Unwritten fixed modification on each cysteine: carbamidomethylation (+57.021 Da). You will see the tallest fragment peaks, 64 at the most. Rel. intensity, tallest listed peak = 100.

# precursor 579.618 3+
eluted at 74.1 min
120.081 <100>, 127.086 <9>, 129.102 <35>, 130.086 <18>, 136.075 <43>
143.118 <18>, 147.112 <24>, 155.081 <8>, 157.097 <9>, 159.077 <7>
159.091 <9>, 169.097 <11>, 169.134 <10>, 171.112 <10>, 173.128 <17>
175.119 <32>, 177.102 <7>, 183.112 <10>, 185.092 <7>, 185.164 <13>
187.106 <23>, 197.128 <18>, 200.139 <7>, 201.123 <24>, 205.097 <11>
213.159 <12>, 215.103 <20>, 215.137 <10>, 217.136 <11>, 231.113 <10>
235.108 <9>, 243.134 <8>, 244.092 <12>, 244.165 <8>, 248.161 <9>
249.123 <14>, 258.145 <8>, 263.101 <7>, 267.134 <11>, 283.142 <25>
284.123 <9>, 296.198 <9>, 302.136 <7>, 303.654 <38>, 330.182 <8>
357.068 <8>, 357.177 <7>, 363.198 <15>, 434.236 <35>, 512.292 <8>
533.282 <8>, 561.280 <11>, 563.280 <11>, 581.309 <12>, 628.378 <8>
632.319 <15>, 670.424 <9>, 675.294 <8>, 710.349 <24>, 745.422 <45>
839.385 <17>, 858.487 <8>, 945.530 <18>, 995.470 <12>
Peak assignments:
* 175.12 = y1
* 363.20 = y3
* 434.24 = y4
* 563.28 = y5
* 710.35 = y6
* 839.39 = y7
* 995.47 = y9
* 159.08 = b2
* 357.18 = internal DQL
* 120.08 = imm. F
Shortlist:
- ASDQLQVGVEFEASTR (prob. 0.99)
PTMs: none; Monoisotopic mass: 1735.8377 Da; Intensity explained: 26%; Bonds covered: 8 of 15; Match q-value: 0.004; Protein match: Mitochondrial import receptor subunit TOM40 homolog (TOMM40, O96008); Precursor neutral mass: 1735.832 Da

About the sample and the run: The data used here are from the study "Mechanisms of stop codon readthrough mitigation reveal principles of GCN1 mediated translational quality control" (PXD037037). The study's record names Caenorhabditis elegans and Homo sapiens. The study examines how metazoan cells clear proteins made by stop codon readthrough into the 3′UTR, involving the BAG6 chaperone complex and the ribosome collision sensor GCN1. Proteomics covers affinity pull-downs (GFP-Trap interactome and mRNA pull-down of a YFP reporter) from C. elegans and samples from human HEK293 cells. Peptides were generated by digestion with trypsin. Acquisition: HCD on Q Exactive HF.